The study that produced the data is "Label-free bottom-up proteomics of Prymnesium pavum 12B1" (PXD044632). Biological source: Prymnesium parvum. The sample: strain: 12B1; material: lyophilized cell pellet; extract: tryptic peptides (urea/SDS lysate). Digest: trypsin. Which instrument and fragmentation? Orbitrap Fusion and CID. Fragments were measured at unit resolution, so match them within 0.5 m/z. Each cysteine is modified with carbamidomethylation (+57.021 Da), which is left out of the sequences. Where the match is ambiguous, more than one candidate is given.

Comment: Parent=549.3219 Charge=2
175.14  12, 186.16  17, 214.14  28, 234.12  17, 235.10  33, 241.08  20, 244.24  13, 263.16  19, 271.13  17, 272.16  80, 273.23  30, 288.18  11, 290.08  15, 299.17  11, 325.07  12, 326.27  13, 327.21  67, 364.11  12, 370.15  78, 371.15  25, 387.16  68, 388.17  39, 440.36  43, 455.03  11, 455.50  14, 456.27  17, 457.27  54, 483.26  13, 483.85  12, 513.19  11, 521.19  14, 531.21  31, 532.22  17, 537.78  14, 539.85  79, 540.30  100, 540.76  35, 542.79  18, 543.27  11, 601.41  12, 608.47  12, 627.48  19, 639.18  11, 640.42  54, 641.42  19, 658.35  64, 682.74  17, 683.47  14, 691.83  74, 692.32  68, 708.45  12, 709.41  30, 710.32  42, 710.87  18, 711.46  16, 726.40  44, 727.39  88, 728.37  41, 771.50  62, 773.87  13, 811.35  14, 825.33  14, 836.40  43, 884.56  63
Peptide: NVLIGNAQLR (99%)
Molecular formula: C47H84N16O14
Precursor mass error: -5.5 ppm
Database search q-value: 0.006
From protein: PKZILLA-2 giant polyketide synthase (PKZILLA-2, A0AB34JL72)
Precursor neutral mass: 1096.629 Da
Stretches of unproven order: N1-V2, N6-Q8
Fragment ions:
mz,ion
540.30,precursor-H2O++
327.21,b3
658.35,y6
884.56,y8
771.50,y7
440.36,b4
214.14,b2
186.16,a2
175.14,y1
601.41,y5
299.17,a3
288.18,y2